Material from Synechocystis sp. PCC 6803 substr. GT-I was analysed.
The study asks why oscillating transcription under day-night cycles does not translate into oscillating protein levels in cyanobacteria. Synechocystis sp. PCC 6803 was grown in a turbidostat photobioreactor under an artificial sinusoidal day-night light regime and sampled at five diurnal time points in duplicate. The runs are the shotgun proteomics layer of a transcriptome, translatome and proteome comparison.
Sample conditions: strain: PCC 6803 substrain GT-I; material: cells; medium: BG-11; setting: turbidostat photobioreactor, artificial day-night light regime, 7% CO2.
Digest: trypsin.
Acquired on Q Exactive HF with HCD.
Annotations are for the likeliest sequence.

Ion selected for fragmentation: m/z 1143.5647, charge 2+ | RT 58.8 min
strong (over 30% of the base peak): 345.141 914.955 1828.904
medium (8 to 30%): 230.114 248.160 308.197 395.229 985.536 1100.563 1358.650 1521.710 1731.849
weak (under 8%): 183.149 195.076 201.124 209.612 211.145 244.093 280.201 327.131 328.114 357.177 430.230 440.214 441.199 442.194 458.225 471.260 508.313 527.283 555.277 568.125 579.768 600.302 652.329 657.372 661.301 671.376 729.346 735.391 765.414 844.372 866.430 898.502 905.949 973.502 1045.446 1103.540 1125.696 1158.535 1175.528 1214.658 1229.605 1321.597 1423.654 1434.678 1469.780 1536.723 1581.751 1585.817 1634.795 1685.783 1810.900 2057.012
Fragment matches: 248.160 y2 +TK | 395.229 y3 +F | 508.313 y4 +L | 671.376 y5 +Y | 898.502 y7 +NL | 985.536 y8 +S | 1100.563 y9 +N(deam) | 1229.605 y10 +E | 1358.650 y11 +E | 1521.710 y12 +Y | 1634.795 y13 +I | 1731.849 y14 +P | 866.430 y14(2+) | 1828.904 y15 +P | 914.955 y15(2+) | 2057.012 y17 +DL | 230.114 b2 +TQ | 345.141 b3 +D | 458.225 b4 +L | 555.277 b5 +P | 652.329 b6 +P | 765.414 b7 +I | 1810.900 y15-H2O | 905.949 y15-H2O(2+) | 327.131 b3-H2O | 328.114 b3-NH3 | 440.214 b4-H2O | 441.199 b4-NH3 | 430.230 a4 | 527.283 a5 | 183.149 internal LP-CO | 211.145 internal LP | 244.093 internal QD | 308.197 internal LPP | 357.177 internal QDL | 471.260 internal PPIY | 600.302 internal PPIYE | 729.346 internal PPIYEE
Top candidate: TQDLPPIYEEN(deam)SNLYLFTK
Confidence: very high
Molecular formula: C105H156N22O35 | Monoisotopic mass: 2285.1103 Da | Bonds covered: 15 of 18 | Source protein: Slr2122 protein (slr2122, P73989) | Taxon: Synechocystis sp. | Order taken from the database: T1-Q2, N13-L14, T18-K19